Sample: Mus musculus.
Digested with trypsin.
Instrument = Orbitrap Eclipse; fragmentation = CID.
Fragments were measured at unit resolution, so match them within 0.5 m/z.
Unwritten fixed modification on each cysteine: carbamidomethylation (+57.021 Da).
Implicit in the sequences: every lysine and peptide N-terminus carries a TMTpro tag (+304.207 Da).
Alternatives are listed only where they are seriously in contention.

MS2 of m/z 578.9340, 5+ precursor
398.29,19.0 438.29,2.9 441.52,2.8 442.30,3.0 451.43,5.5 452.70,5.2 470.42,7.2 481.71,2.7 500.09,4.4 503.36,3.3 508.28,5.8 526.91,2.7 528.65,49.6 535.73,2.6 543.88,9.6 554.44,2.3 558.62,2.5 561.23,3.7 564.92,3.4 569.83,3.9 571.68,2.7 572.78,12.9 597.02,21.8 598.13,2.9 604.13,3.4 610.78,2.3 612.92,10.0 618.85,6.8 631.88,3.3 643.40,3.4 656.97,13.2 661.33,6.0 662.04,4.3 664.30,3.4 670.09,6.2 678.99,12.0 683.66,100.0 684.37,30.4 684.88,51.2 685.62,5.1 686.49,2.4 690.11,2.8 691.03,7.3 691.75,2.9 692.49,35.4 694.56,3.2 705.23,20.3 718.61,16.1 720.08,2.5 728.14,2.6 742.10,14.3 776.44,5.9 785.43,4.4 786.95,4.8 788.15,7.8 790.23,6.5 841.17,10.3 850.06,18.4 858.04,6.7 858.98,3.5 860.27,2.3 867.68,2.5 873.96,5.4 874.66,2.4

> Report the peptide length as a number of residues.
15 amino acid residues.

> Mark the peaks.
451.43 = y1 | 528.65 = y4++ | 572.78 = b4++ | 597.02 = y5++ | 612.92 = b11+++ | 656.97 = b6++ | 683.66 = b7-H2O++ | 692.49 = b7++ | 705.23 = y7++ | 742.10 = b8++ | 841.17 = b10-H2O++ | 850.06 = b10++

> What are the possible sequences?
DKYEPAAVSEHGDKK
Confidence: 99%

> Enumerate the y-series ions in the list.
y1, y4, y5 and y7.